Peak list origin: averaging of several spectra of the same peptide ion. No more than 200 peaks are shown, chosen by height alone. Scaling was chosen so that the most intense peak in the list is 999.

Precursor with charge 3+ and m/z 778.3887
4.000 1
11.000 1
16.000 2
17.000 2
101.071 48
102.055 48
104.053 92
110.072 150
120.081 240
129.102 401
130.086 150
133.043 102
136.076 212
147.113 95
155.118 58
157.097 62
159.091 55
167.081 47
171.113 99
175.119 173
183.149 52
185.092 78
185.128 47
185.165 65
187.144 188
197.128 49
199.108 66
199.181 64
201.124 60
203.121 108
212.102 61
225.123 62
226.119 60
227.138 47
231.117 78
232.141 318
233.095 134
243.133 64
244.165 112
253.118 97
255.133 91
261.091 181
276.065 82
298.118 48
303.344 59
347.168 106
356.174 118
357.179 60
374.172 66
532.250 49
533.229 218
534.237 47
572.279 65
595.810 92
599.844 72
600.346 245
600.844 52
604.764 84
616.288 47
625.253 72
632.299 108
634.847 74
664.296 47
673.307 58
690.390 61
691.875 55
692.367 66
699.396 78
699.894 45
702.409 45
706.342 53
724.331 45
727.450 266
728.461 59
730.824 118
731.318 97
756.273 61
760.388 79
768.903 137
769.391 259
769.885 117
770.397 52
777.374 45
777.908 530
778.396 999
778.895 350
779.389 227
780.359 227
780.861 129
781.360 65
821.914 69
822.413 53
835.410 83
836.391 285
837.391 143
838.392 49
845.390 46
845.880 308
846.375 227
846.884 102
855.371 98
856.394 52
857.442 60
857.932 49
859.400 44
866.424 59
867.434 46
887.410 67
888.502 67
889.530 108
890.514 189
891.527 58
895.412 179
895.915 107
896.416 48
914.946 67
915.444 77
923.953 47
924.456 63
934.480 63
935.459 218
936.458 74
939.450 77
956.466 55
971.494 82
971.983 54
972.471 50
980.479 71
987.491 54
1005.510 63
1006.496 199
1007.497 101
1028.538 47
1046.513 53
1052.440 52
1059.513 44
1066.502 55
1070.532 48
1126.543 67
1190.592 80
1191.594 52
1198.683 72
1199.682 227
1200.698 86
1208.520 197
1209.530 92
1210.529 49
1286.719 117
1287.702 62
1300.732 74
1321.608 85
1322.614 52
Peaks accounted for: [(101.07, "imm Q"), (102.06, "a1"), (104.05, "imm M"), (136.08, "imm Y"), (175.12, "y1"), (233.10, "a2"), (261.09, "b2"), (356.17, "b3-18"), (357.18, "b3-18 isotope"), (374.17, "b3"), (634.85, "y10-18^2+"), (673.31, "b6"), (691.88, "y11-18^2+"), (692.37, "y11-17^2+"), (727.45, "y6"), (728.46, "y6 isotope"), (778.40, "parent^3+"), (821.91, "y13-18^2+"), (822.41, "y13-18^2+ isotope"), (857.44, "y14-18^2+"), (857.93, "y14-17^2+"), (866.42, "y14^2+"), (890.51, "y7"), (891.53, "y7 isotope"), (914.95, "y15-18^2+"), (915.44, "y15-18^2+ isotope"), (923.95, "y15^2+"), (924.46, "y15^2+ isotope"), (971.49, "y16-18^2+"), (971.98, "y16-17^2+"), (972.47, "y16-17^2+ isotope"), (980.48, "y16^2+"), (1028.54, "y17-17^2+"), (1286.72, "y10"), (1287.70, "y10 isotope")]
Call: EMLLDAMENPEK[+42.0106]YPQLTIR
Estimated probability: 0.90
Chemical formula: C102H165N25O33S2
Monoisotopic mass: 2332.1443 Da
Explained intensity: 25%
Bond coverage: 9 of 18
Order taken from the database: E1-M2, M7-N9, P10-K12, P14-I18

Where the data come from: The origin of the sample is Escherichia coli. Peptides were fragmented with HCD.